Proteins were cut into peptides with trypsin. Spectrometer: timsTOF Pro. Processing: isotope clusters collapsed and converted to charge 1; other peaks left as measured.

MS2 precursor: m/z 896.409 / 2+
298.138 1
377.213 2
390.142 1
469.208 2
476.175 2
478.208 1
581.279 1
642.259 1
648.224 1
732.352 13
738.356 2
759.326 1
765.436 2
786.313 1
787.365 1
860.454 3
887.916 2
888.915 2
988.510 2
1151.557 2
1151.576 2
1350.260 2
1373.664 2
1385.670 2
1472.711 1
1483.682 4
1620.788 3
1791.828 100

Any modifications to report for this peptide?
No reportable modification.

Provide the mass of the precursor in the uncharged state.
Result 1790.803 Da; calc: (m/z − 1.00728) × 2.

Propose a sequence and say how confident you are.
GDFSYAYQKPEETTR
Chance of being right: 99%

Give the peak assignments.
parent at 1791.828, y6 at 732.352, y7 at 860.454, y11 at 1385.670, y8 at 988.510, parent-NH3^2 at 887.916, y3 at 377.213, y9 at 1151.576, y12 at 1472.711, b7-H2O at 786.313

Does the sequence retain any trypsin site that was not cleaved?
No missed sites.

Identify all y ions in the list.
y3, y6, y7, y8, y9, y11 and y12.